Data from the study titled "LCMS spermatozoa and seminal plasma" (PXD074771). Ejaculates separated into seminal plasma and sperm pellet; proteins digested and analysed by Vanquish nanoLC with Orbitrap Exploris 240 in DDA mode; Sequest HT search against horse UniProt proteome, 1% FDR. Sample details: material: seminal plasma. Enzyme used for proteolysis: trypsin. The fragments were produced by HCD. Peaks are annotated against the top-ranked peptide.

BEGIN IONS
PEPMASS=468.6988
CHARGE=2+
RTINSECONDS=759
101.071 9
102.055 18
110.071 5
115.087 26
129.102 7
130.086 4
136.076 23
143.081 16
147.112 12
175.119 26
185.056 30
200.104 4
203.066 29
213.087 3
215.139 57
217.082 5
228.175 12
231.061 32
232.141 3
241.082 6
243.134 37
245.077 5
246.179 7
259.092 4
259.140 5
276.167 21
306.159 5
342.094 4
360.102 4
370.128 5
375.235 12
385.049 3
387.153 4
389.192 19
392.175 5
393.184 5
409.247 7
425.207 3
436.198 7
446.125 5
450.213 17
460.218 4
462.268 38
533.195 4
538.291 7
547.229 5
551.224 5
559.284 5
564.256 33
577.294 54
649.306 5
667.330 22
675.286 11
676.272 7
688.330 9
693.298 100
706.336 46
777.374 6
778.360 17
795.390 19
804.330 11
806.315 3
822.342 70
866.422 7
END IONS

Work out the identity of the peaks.
577.294 y5, 706.336 y6, 462.268 y4, 231.061 b2, 203.066 a2, 175.119 y1, 276.167 y2, 102.055 immonium E, 375.235 y3, 804.330 y7-NH3, 688.330 y6-H2O, 259.140 y2-NH3, 559.284 y5-H2O, 360.102 b3, 342.094 b3-H2O

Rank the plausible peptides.
DDEDSVTR
Probability correct: 99%
Probably mixed in: AAQEEYVK (2+), giving 143.081 b2, 147.112 y1, 246.179 y2, 409.247 y3, 538.291 y4, 667.330 y5, 795.390 y6, 866.422 y7